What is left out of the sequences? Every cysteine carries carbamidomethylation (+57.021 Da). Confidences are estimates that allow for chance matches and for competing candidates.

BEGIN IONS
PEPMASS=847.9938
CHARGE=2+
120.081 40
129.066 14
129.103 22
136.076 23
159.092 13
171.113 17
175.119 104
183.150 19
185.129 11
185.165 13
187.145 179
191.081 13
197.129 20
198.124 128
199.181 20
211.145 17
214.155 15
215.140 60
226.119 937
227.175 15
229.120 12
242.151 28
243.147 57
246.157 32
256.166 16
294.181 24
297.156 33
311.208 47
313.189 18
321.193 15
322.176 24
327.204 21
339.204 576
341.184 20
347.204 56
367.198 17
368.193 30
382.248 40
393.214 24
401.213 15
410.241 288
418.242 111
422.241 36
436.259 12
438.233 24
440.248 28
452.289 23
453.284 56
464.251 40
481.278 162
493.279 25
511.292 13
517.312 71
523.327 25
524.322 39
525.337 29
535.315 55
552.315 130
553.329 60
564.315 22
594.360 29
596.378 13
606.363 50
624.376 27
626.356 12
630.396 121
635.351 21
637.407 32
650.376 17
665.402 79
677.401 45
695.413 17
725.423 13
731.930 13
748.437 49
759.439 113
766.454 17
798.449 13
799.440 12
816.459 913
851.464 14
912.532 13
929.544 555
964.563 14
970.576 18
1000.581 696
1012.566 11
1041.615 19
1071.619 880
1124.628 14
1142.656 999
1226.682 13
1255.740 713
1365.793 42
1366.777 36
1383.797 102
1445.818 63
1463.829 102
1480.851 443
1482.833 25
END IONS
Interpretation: TLPQLAAALGELVATAR 0.99
Elemental formula: C75H131N21O23
Error: +0.2 ppm
Intensity explained: 88%
Bonds covered: 15 of 16
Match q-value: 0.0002
Protein match: Dihydrolipoamide acetyltransferase component of pyruvate dehydrogenase complex (pdhC, A0ABY3Z3B4)
Position in protein: 363-379
Species: Streptomyces rimosus
Neutral mass: 1693.973 Da
Order not shown by the fragments: T1-L2
Peak labels: int LG 171.113, y1 175.119, int LP-CO 183.150, int LA 185.129, a2 187.145, b2-H2O 197.129, int PQ-CO 198.124, int LP 211.145, int QL-CO 214.155, b2 215.140, int PQ 226.119, int QL 242.151, y2 246.157, int LAA 256.166, b3-H2O 294.181, int QLA 313.189, int LAAA 327.204, int LPQ 339.204, y3 347.204, y4-NH3 401.213, int PQLA 410.241, y4 418.242, b4-H2O 422.241, b4 440.248, int LPQL 452.289, int PQLAA 481.278, y5 517.312, int PQLAAA 552.315, a6 596.378, b6-H2O 606.363, b6 624.376, y6 630.396, b7-H2O 677.401, b7 695.413, y15-H2O²⁺ 731.930, b8-H2O 748.437, y7 759.439, b8 766.454, y8-H2O 798.449, y8-NH3 799.440, y8 816.459, y9 929.544, y10 1000.581, y11 1071.619, y12 1142.656, y13 1255.740, y14-H2O 1365.793, y14-NH3 1366.777, y14 1383.797, y15-NH3 1463.829, y15 1480.851

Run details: The sample under study is from Streptomyces rimosus subsp. rimosus. The sample: material: cells. The protein sample was treated with trypsin for digestion. Data acquired on Q Exactive HF. These are deconvoluted peaks, so an ion of higher charge, the precursor included, can appear at its 1+ m/z.